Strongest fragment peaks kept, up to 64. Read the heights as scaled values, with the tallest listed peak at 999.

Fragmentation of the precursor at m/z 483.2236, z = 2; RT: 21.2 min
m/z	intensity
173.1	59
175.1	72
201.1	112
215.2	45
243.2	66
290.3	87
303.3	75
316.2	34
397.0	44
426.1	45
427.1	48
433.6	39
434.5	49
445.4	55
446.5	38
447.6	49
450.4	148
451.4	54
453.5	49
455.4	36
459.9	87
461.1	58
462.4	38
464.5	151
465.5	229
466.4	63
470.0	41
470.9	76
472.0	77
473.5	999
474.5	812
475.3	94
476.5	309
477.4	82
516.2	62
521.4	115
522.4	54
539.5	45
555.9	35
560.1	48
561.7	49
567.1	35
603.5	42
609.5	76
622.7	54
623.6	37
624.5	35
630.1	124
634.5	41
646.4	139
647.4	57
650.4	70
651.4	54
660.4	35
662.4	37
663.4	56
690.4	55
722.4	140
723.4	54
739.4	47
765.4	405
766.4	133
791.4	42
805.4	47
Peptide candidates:
* AEDEAFQR: 0.99
Modifications: none | Molecular formula: C40H60N12O16 | Precursor mass error: +7.9 ppm | Matched intensity: 24% | Taxon: Homo sapiens | Measured neutral mass: 964.433 Da | Specificity: one end was not made by the enzyme | Residues the ladder does not order: A1-E2
Peaks accounted for:
173.1: a2
175.1: y1
201.1: b2
303.3: y2
316.2: b3
427.1: b4-H2O
445.4: b4
450.4: y3
451.4: y3+i
516.2: b5
521.4: y4
522.4: y4+i
650.4: y5
663.4: b6
765.4: y6
766.4: y6+i
791.4: b7

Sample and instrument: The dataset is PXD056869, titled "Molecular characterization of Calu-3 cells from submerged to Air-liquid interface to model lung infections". The origin of the sample is Homo sapiens. Recorded for this sample: strain: Calu-3; material: lung epithelial cells. Proteins were proteolysed with trypsin. For these measurements the instrument was LTQ Orbitrap Velos and fragmentation was done by CID. Fragments were measured at unit resolution, so match them within 0.5 m/z.